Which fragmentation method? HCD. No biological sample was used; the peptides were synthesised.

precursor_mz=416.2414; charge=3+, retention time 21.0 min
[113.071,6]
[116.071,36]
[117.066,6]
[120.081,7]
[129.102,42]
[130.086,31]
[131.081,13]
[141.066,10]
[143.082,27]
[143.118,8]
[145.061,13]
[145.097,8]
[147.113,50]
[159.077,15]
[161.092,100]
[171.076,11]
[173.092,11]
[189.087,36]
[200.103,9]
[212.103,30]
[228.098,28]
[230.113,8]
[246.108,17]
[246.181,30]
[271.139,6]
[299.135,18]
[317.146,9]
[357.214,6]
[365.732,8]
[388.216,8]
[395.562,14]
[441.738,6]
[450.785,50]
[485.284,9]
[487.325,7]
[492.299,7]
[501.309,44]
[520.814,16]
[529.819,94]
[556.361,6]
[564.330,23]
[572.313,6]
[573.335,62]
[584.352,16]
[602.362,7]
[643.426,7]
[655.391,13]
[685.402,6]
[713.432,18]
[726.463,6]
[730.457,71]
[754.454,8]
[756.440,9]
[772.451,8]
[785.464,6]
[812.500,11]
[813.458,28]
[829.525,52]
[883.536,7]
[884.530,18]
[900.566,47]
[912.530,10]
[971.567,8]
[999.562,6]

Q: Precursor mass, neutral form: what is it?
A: Neutral mass: 1245.702 Da; formula: (m/z − 1.00728) × 3.

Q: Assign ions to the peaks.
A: 147.113 -> y1+ +K | 246.181 -> y2+ +V | 487.325 -> y4+ +LQ | 643.426 -> y5+ +R | 730.457 -> y6+ +S | 365.732 -> y6++ | 829.525 -> y7+ +V | 900.566 -> y8+ +A | 450.785 -> y8++ | 501.309 -> y9++ +T | 529.819 -> y10++ +G | 573.335 -> y11++ +S | 189.087 -> b2+ +TS | 246.108 -> b3+ +G | 129.102 -> y1-H2O+ | 130.086 -> y1-NH3+ | 357.214 -> y3-NH3+ | 713.432 -> y6-NH3+ | 812.500 -> y7-NH3+ | 883.536 -> y8-NH3+ | 492.299 -> y9-H2O++ | 520.814 -> y10-H2O++ | 564.330 -> y11-H2O++ | 171.076 -> b2-H2O+ | 228.098 -> b3-H2O+ | 161.092 -> a2+ | 117.066 -> SG-CO internal | 131.081 -> GT-CO internal | 141.066 -> GT-H2O internal | 145.061 -> SG internal | 145.097 -> TA-CO internal | 159.077 -> GT internal | 173.092 -> TA internal | 212.103 -> GTA-H2O internal | 230.113 -> GTA internal | 317.146 -> SGTA internal | 485.284 -> SRLQ internal

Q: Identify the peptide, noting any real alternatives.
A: TSGTAVSRLQVK
Probability: 99%
Other possibilities: none

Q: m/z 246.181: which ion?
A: Ion: y2+. m/z: 246.181. Corresponds to the last 2 residues (VK), charge 1+.

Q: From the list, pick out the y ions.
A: y1, y2, y4, y5, y6, y7, y8, y9, y10 and y11.